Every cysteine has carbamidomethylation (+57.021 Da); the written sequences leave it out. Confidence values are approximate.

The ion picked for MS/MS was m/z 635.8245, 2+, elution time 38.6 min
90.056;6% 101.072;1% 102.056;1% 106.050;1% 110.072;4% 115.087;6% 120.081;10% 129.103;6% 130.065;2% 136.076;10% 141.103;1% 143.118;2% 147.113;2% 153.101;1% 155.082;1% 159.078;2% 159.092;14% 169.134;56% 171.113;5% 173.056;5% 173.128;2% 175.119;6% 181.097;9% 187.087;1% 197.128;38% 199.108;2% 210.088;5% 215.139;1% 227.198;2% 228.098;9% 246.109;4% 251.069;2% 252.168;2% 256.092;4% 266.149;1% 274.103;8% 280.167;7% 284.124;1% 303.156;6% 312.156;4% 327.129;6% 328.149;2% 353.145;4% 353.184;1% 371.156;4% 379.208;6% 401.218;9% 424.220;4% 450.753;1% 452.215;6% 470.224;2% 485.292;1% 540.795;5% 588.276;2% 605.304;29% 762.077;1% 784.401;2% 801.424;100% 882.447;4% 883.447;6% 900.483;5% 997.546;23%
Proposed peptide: DGTPVPVPEGFR, 99%
PTMs: none
Molecular formula: C57H87N15O18
Calculated mass: 1269.6354 Da
Mass error: -0.7 ppm
Cleavages seen: 7 of 11
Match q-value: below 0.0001
Organism: Myxococcus xanthus
Measured neutral mass: 1269.634 Da
Residues the ladder does not order: D1-G2, P6-V7, P8-E9, G10-F11
Assignments: Imm-E = 102.056; Imm-F = 120.081; internal-GT = 159.078; internal-PV-CO = 169.134; internal-TP-CO = 171.113; b2 = 173.056; y1 = 175.119; internal-TP-H2O = 181.097; internal-PV = 197.128; internal-TP = 199.108; a3 = 246.109; b3-H2O = 256.092; b3 = 274.103; internal-PEG = 284.124; b4-H2O = 353.145; b4 = 371.156; y3 = 379.208; y7 2+ = 401.218; y8 2+ = 450.753; b5-H2O = 452.215; b5 = 470.224; y10-H2O 2+ = 540.795; y5-NH3 = 588.276; y5 = 605.304; y7-NH3 = 784.401; y7 = 801.424; y9 = 997.546

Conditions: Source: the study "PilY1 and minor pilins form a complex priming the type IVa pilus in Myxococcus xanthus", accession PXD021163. Biological source: Myxococcus xanthus DK 1622. Sample conditions: strain: DK1622 derivative. Proteolysis: trypsin. Spectra from Q Exactive.